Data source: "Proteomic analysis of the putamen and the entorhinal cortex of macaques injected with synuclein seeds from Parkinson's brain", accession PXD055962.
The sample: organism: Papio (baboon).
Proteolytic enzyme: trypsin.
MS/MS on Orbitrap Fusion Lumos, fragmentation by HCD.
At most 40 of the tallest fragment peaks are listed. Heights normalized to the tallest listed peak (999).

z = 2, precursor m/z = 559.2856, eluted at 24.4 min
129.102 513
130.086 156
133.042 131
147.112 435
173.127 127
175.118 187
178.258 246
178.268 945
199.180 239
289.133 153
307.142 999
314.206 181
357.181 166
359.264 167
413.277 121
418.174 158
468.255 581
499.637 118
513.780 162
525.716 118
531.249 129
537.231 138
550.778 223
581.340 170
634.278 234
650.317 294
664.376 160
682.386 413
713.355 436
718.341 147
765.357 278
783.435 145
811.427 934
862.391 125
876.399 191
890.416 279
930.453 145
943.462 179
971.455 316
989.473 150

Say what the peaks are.
y2 at 307.142, b7 at 811.427, b4 at 468.255, y1-H2O at 129.102, y1 at 147.112, b6 at 682.386, b8 at 971.455, y5 at 650.317, a8 at 943.462, b5 at 581.340, b6-H2O at 664.376, y3-H2O at 418.174, y1-NH3 at 130.086, y2-H2O at 289.133, a7 at 783.435, y4 at 537.231, Imm-C(cam) at 133.042, y7 at 862.391

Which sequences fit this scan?
RVPDITEC(+57.02)K (99%)

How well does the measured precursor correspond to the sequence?
Against the calculated m/z of 559.2871, the error is -2.8 ppm.

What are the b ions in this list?
b4, b5, b6, b7 and b8.

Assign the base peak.
That peak, m/z 307.142, is y2: the last 2 residues (CK), charge 1+.